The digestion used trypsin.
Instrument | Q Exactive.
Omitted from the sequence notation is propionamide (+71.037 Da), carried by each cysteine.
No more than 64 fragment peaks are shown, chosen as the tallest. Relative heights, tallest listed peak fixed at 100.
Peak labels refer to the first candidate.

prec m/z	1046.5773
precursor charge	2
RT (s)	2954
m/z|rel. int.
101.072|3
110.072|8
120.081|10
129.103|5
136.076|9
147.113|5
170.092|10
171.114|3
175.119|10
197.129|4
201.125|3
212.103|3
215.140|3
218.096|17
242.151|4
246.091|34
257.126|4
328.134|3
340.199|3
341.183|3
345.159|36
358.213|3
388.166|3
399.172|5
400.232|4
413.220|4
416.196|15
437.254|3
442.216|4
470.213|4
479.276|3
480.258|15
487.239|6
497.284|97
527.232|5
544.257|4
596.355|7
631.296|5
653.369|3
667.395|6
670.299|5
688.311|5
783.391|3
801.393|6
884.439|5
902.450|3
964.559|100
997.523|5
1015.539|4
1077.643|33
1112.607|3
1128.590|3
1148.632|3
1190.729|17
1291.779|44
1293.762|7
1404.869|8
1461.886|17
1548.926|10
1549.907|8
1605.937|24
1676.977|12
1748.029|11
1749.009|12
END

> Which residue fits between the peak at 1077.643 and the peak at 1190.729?
Observed 113.086, residue mass 113.084, matched to leucine or isoleucine (L/I).

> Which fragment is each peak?
175.119 (y(1)+), 400.232 (y(3)+), 497.284 (y(4)+), 596.355 (y(5)+), 667.395 (y(6)+), 964.559 (y(9)+), 1077.643 (y(10)+), 1190.729 (y(11)+), 1291.779 (y(12)+), 1404.869 (y(13)+), 1461.886 (y(14)+), 1548.926 (y(15)+), 1605.937 (y(16)+), 1676.977 (y(17)+), 1748.029 (y(18)+), 246.091 (b(2)+), 345.159 (b(3)+), 416.196 (b(4)+), 487.239 (b(5)+), 544.257 (b(6)+), 631.296 (b(7)+), 688.311 (b(8)+), 801.393 (b(9)+), 902.450 (b(10)+), 1015.539 (b(11)+), 479.276 (y(4)-H2O+), 480.258 (y(4)-NH3+), 328.134 (b(3)-NH3+), 399.172 (b(4)-NH3+), 470.213 (b(5)-NH3+), 527.232 (b(6)-NH3+), 670.299 (b(8)-H2O+), 783.391 (b(9)-H2O+), 884.439 (b(10)-H2O+), 997.523 (b(11)-H2O+), 218.096 (a(2)+), 171.114 (int. VA), 197.129 (int. VP), 201.125 (int. SL), 215.140 (int. IT), 242.151 (int. VAA), 101.072 (imm Q)

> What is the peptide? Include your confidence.
NMVAAGSGITLLPSLAVPPQR, fairly confident

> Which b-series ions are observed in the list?
b2, b3, b4, b5, b6, b7, b8, b9, b10 and b11.

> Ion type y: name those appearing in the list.
y1, y3, y4, y5, y6, y9, y10, y11, y12, y13, y14, y15, y16, y17 and y18.